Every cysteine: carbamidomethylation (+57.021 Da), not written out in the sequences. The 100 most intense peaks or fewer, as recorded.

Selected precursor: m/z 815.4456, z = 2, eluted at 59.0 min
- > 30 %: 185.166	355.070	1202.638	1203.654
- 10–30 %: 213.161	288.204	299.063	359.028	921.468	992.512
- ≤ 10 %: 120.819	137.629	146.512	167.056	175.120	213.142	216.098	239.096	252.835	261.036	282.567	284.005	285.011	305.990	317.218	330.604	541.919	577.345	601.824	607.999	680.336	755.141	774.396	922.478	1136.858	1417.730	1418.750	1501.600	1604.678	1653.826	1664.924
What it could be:
* IVSQPLAFLEEDIR (99%)
Share of listed intensity explained: 52%; Backbone bonds with an ion: 7 of 13; Order not fixed by the main ion series: I1-V2, S3-Q4, P5-L6, L9-D12
Annotated peaks:
175.120,y(1)+
288.204,y(2)+
774.396,y(6)+
921.468,y(7)+
992.512,y(8)+
1202.638,y(10)+
601.824,y(10)++
1417.730,y(12)+
213.161,b(2)+
185.166,a(2)+
216.098,int(SQ)
922.478,y(7)+ isotope

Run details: The biological material was derived from Homo sapiens. Digestion of the proteins employed trypsin. The data were collected using HCD fragmentation.